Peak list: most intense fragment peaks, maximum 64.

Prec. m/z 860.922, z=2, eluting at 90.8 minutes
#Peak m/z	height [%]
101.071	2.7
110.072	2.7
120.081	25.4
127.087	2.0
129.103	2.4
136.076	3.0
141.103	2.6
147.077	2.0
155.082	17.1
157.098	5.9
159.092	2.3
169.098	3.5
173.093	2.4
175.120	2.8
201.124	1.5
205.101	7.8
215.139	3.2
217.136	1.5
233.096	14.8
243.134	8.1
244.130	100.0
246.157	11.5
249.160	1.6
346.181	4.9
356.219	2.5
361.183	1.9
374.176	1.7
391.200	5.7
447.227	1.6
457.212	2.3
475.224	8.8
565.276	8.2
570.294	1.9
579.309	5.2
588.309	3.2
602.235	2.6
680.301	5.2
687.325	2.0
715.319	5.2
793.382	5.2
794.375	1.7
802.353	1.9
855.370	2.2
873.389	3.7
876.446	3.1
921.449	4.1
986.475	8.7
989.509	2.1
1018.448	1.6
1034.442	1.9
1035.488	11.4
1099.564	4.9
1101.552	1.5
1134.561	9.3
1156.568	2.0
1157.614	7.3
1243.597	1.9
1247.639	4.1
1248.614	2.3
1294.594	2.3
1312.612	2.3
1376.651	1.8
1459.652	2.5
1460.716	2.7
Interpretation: WYDHISALLGSSFPGA
Posterior probability: 0.99
Lower-ranked matches: -
PTMs: none
Formula: C81H113N19O23
Source protein: Translation elongation factor EF1B beta/delta subunit guanine nucleotide exchange domain-containing protein (MARPO_0064s0033, A0A2R6WR75)
Residues: 57-72
Species: Marchantia polymorpha
Measured neutral mass: 1719.829 Da
Specificity: one end was not made by the enzyme
What each peak is: y2 at 147.077, y3 at 244.130, y4 at 391.200, b4 at 602.235, b5 at 715.319, b6 at 802.353, b7 at 873.389, b8 at 986.475, b9 at 1099.564, b10 at 1156.568, b11 at 1243.597, b7-H2O at 855.370, a5 at 687.325, PG-CO internal at 127.087, PG internal at 155.082, IS internal at 201.124, Imm-H at 110.072, Imm-F at 120.081, Imm-Y at 136.076, Imm-W at 159.092

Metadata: The specimen is from Marchantia polymorpha. Cleaved with trypsin. Instrument: Q Exactive; fragmentation: HCD.